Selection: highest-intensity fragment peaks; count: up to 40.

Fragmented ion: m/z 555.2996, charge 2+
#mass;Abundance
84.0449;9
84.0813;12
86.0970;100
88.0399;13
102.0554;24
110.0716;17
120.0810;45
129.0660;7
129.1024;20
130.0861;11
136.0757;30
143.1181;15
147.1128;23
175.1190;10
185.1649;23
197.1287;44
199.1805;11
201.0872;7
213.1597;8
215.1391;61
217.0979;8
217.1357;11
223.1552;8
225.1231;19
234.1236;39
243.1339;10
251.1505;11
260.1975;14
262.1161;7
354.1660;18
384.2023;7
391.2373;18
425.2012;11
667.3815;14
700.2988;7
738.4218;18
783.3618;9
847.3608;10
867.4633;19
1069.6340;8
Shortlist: {"EIEALYMLK": 0.99}
Mods: none
Chemical formula: C51H84N10O15S
Calculated monoisotopic mass: 1108.5838 Da
Precursor error: +0.7 ppm
Explained intensity: 58%
Cleavages seen: 6 of 8
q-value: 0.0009
Source protein: Complex 1 LYR protein domain-containing protein (PSYICH_LOCUS1347, A0A9P0G5J2)
Organism: Psylliodes chrysocephalus
Order not fixed by the main ion series: E1-I2, L5-Y6
Ion assignments: 147.1128 is y1, 260.1975 is y2, 391.2373 is y3, 667.3815 is y5, 738.4218 is y6, 867.4633 is y7, 243.1339 is b2, 129.1024 is y1-H2O, 130.0861 is y1-NH3, 225.1231 is b2-H2O, 354.1660 is b3-H2O, 425.2012 is b4-H2O, 102.0554 is a1, 215.1391 is a2, 201.0872 is internal-EA, 84.0449 is immonium E-H2O, 84.0813 is immonium K-NH3, 86.0970 is immonium L/I, 136.0757 is immonium Y

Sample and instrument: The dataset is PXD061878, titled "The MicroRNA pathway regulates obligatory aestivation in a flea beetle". The analysed material came from Psylliodes chrysocephalus. The sample: material: whole body, adult females (pool of 4). Proteins were cut into peptides with trypsin. Acquisition: HCD on Q Exactive.